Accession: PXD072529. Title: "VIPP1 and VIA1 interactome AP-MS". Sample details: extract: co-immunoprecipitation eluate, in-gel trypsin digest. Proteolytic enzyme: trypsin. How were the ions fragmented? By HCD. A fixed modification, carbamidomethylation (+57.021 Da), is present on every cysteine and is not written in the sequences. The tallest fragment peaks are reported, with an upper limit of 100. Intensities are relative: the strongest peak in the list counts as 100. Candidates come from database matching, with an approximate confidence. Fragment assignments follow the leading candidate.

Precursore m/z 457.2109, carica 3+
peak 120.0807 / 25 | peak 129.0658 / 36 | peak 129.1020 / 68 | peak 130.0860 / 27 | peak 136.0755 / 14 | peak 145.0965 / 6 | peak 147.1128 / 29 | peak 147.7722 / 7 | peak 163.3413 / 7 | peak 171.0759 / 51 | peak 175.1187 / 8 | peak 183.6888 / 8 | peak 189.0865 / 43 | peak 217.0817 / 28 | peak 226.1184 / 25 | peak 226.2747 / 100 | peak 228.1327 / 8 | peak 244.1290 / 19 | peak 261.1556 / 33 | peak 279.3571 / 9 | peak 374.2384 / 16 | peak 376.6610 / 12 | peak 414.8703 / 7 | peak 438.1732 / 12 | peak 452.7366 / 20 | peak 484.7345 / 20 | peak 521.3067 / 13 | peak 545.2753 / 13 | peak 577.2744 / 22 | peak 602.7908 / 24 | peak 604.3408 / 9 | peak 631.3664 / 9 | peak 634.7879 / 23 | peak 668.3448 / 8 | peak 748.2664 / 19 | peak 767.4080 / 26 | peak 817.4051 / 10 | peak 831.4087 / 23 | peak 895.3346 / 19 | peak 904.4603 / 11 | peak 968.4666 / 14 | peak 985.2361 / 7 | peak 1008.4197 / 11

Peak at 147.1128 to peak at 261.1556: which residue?
The gap is 114.0428, which matches asparagine (N), residue mass 114.0429.

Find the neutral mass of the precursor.
With 1.00728 as the proton mass, (m/z − 1.00728) × 3 = 1368.611 Da.

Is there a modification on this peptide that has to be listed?
Yes, the peptide is modified: oxidation on M7.

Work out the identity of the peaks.
ion	m/z
y1	147.1128
y2	261.1556
y3	374.2384
y4	521.3067
y5	668.3448
y6	831.4087
y7	968.4666
y7^2+	484.7345
y9^2+	577.2744
y10^2+	634.7879
b2	217.0817
y1-H2O	129.1020
y1-NH3	130.0860
y2-NH3	244.1290
y5-CH4SO	604.3408
y6-CH4SO	767.4080
y7-CH4SO	904.4603
y7-CH4SO^2+	452.7366
y9-CH4SO^2+	545.2753
y10-CH4SO^2+	602.7908
a2	189.0865
DGQH internal	438.1732
imm. F	120.0807
imm. Y	136.0755

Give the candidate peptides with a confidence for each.
TDGQHYM[+15.9949]FLNK
Assignment confidence: confident, 99%

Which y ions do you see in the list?
y1, y2, y3, y4, y5, y6, y7, y9 and y10.